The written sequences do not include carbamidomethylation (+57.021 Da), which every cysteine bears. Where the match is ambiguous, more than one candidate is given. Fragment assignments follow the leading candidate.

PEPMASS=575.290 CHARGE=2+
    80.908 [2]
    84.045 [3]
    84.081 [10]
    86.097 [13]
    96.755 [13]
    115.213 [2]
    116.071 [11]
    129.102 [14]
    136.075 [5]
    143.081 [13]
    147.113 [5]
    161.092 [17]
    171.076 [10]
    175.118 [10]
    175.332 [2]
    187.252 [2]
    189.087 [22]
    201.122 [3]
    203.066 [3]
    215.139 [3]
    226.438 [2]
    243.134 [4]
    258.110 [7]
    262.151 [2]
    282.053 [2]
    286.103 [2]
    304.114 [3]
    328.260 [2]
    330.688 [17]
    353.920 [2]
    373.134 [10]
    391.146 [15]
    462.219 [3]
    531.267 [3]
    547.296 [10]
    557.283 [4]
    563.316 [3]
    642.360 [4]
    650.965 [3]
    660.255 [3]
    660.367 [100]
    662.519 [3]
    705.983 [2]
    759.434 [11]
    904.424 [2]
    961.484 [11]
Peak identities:
  660.367 y6
  189.087 b2
  330.688 y6 2+
  161.092 a2
  391.146 b4
  961.484 y9
  759.434 y7
  175.118 y1
  373.134 b4-H2O
  171.076 b2-H2O
  258.110 b3-H2O
  642.360 y6-H2O
  563.316 y5
  201.122 int(TV)
  203.066 int(SD)
  304.114 int(TSD)
  262.151 y2
  286.103 int(TSD-H2O)
What it could be:
1) STSDVPTVTSR 0.99
Modified residues: none; Monoisotopic mass: 1148.5673 Da; Bonds covered: 6 of 10; From protein: RRM domain-containing protein (TRIADDRAFT_62320, B3SDG4); Precursor neutral mass: 1148.565 Da; Residues the ladder does not order: S1-T2, S3-D4, T7-T9

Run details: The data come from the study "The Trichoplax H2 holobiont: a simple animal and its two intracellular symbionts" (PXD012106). Derived from Trichoplax sp. H2. Sample details: material: whole animals. Proteins were digested with trypsin. Fragment spectra were generated by HCD and measured on Q Exactive.